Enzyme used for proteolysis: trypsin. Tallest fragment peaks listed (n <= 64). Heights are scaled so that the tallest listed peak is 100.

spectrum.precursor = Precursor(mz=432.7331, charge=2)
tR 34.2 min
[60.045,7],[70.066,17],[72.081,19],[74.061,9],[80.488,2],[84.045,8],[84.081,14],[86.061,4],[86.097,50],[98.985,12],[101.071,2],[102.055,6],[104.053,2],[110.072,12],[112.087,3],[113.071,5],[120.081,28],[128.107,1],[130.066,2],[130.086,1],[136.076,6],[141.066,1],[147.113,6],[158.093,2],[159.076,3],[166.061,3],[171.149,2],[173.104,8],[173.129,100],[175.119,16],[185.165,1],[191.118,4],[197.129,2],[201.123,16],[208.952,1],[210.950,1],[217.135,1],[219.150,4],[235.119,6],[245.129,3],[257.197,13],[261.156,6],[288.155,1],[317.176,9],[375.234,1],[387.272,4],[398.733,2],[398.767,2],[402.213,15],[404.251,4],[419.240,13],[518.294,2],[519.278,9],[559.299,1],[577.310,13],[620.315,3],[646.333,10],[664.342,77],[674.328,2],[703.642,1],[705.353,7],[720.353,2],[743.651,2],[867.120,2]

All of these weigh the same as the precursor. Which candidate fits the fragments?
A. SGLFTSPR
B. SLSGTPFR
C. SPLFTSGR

The answer is B, SLSGTPFR.

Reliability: fairly high
Labelled peaks:
m/z 175.119: y1
m/z 419.240: y3
m/z 577.310: y5
m/z 664.342: y6
m/z 201.123: b2
m/z 288.155: b3
m/z 158.093: y1-NH3
m/z 402.213: y3-NH3
m/z 559.299: y5-H2O
m/z 646.333: y6-H2O
m/z 60.045: a1
m/z 173.129: a2
m/z 141.066: int(GT-H2O)
m/z 159.076: int(GT)
m/z 217.135: int(PF-CO)
m/z 245.129: int(PF)
m/z 70.066: imm(P)
m/z 74.061: imm(T)
m/z 86.097: imm(L/I)
m/z 112.087: imm(R-NH3)
m/z 120.081: imm(F)